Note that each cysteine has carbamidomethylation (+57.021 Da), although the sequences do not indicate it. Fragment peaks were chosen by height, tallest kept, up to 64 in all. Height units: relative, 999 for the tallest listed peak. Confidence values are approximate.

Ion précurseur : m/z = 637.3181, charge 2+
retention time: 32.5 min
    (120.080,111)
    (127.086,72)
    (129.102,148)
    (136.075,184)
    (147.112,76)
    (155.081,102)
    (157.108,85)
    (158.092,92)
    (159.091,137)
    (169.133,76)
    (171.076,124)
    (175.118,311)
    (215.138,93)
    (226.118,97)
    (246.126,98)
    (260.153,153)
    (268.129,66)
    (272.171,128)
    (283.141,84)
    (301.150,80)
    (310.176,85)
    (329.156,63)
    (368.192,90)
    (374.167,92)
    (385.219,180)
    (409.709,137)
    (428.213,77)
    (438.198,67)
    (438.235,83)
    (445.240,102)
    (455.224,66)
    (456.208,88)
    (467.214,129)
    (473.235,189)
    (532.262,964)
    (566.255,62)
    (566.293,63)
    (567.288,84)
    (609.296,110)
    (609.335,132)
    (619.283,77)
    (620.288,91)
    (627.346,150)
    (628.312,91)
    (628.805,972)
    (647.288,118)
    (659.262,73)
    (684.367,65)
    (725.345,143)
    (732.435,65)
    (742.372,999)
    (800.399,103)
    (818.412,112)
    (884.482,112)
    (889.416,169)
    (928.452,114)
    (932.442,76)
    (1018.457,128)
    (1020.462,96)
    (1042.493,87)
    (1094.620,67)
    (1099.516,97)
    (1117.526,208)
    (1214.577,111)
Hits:
1. RVELEDWNGR (confidence 99%)
Elemental formula: C54H84N18O18
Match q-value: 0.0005
Taxon: Homo sapiens
Neutral mass: 1272.622 Da
Termini: one end was not made by the enzyme
Residues the ladder does not order: L4-E5
Peak assignments: 742.372 = b6, 628.805 = precursor-NH3^2+, 532.262 = y4, 175.118 = y1, 1117.526 = y9, 385.219 = b3, 889.416 = y7, 627.346 = b5, 725.345 = b6-NH3, 159.091 = W immonium, 609.335 = b5-H2O, 1018.457 = y8, 647.288 = y5, 928.452 = b7, 1099.516 = b9, 158.092 = y1-NH3, 628.312 = precursor-H2O^2+, 368.192 = b3-NH3, 1042.493 = b8, 157.108 = y1-H2O, 329.156 = y3-NH3

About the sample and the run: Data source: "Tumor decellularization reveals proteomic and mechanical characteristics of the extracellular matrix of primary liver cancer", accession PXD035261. The sample comes from Homo sapiens. Protease for the digest: trypsin. Run on Orbitrap Fusion Lumos, fragmented with HCD.